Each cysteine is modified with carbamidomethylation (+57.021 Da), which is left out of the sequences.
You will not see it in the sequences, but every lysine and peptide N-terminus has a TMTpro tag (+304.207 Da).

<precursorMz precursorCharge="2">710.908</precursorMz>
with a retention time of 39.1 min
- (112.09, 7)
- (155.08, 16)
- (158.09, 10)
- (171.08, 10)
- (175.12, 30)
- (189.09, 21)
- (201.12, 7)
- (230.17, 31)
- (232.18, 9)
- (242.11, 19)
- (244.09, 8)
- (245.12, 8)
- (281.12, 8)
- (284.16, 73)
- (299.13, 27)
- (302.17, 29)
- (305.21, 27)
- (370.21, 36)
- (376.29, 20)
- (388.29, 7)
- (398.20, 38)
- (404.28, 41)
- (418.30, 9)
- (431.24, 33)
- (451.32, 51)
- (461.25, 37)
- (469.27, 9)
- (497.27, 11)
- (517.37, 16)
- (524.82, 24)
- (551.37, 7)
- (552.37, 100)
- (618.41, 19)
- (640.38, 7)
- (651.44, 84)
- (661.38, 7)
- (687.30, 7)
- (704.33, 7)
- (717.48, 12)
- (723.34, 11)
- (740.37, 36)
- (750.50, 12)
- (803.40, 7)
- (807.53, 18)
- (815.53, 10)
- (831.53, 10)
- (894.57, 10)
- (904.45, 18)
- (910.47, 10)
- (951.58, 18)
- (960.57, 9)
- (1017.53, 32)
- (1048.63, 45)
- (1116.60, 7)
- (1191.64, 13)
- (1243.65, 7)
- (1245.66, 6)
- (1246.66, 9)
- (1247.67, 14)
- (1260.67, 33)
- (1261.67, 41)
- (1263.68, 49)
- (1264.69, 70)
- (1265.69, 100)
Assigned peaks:
mz,ion
175.12,y1
461.25,y4
704.33,y6
803.40,y7
904.45,y8
1017.53,y9
404.28,b1
517.37,b2
618.41,b3
717.48,b4
831.53,b5
960.57,b6
158.09,y1-NH3
245.12,y2-NH3
687.30,y6-NH3
376.29,a1
112.09,imm R-NH3
305.21,intact tag
ID: VITVNEAQSR, 0.99
Modified residues: only the fixed ones | Elemental formula: C54[13C]7H106N16[15N]2O20 | Calculated mass: 1419.8006 Da | Matched intensity: 21% | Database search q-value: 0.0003

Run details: The sample derives from Arabidopsis thaliana. Experimental condition: material: seedlings; medium: MS solid medium. The protease used was trypsin. The fragmentation method was HCD, and the measurements were made on Q Exactive HF.